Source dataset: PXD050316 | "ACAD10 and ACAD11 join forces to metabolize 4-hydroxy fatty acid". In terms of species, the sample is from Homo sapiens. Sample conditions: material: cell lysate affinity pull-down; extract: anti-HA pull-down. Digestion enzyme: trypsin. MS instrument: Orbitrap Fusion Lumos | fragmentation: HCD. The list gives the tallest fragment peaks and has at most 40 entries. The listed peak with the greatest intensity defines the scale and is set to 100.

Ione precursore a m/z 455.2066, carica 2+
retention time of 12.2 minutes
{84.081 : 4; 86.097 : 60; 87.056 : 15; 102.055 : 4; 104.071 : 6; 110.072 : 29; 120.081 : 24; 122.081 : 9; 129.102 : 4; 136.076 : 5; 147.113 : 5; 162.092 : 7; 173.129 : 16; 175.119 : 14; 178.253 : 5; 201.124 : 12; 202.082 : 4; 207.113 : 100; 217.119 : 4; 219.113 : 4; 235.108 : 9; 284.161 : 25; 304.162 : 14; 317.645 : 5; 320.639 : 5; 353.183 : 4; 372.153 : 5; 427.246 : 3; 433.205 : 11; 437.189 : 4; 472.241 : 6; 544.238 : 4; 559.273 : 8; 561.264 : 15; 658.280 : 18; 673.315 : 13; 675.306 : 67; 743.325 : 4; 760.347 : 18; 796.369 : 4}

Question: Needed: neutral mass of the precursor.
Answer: The neutral mass is 908.399 Da, from (m/z − 1.00728) × 2.

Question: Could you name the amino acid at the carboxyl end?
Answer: R = arginine.

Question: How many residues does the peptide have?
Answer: Residues: 7.

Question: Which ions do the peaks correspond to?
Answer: 175.12 [y1 +R], 304.16 [y2 +E], 433.21 [y3 +E], 561.26 [y4 +Q], 675.31 [y5 +N], 235.11 [b2 +SF], 544.24 [y4-NH3], 658.28 [y5-NH3], 207.11 [a2], 372.15 [internal NQE], 87.06 [imm. N], 102.06 [imm. E], 120.08 [imm. F]

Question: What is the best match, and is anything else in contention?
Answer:
1) SFNQEER	99%